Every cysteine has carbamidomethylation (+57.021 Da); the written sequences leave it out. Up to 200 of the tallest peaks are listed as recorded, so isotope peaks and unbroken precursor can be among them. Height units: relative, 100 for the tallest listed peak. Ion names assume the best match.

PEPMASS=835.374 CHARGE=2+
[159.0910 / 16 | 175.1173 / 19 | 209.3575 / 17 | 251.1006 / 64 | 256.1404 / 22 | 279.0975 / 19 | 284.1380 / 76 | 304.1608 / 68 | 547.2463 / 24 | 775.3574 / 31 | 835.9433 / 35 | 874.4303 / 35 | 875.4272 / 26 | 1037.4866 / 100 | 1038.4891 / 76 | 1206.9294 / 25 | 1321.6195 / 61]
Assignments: 159.09: imm(W), 175.12: y1, 251.10: a2, 279.10: b2, 284.14: internal-PW, 304.16: y2, 547.25: y5, 775.36: y7, 874.43: y8, 875.43: y8 13C, 1037.49: y9, 1038.49: y9 13C
Ranked matches:
- DYAPWYVVEGADER (0.99)
Chemical formula: C76H104N18O25; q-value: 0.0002; Protein match: Polyphosphate:AMP phosphotransferase (PA3455, Q9HYF1); Residues: 204-217; Measured neutral mass: 1668.733 Da

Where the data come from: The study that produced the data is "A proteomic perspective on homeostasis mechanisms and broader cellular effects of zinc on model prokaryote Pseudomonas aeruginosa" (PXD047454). The sample was taken from Pseudomonas aeruginosa PAO1. Sample details: material: cells; medium: M9 minimal medium; time: 16 h (mid-log phase). Enzyme: trypsin. The experiment used Q Exactive as its mass spectrometer.